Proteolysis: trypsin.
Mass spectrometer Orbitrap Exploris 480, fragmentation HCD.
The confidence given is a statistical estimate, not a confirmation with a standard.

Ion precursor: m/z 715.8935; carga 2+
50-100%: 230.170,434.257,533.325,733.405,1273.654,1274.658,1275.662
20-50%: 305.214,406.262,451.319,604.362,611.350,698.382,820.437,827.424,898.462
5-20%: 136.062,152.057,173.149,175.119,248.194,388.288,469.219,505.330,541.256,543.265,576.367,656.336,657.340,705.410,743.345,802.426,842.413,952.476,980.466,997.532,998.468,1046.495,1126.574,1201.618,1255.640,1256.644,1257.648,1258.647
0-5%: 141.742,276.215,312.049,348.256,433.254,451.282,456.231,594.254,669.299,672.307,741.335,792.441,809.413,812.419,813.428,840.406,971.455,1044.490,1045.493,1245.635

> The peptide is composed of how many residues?
Peptide length = 7 residues.

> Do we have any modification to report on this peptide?
Yes, this peptide has a TMTpro tag on the N-terminus, carbamidomethylation on C6 and a TMTpro tag on K7.

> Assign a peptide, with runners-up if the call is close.
* [TMTpro]-EVAESC[Carbamidomethyl]K[TMTpro]	very high, 99%

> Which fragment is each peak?
* 451.319 = y(1)
* 611.350 = y(2)
* 698.382 = y(3)
* 827.424 = y(4)
* 898.462 = y(5)
* 997.532 = y(6)
* 434.257 = b(1)
* 533.325 = b(2)
* 604.362 = b(3)
* 733.405 = b(4)
* 820.437 = b(5)
* 980.466 = b(6)
* 809.413 = y(4)-H2O
* 802.426 = b(5)-H2O
* 406.262 = a(1)
* 505.330 = a(2)
* 576.367 = a(3)
* 705.410 = a(4)
* 792.441 = a(5)
* 952.476 = a(6)
* 305.214 = intact tag

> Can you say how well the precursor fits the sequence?
Using the theoretical m/z of 715.8939, one obtains an error of -0.5 ppm.

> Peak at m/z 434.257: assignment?
The ion observed at m/z 434.257 is b(1). It represents the first residue (E), charge 1+.

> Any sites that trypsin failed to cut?
No.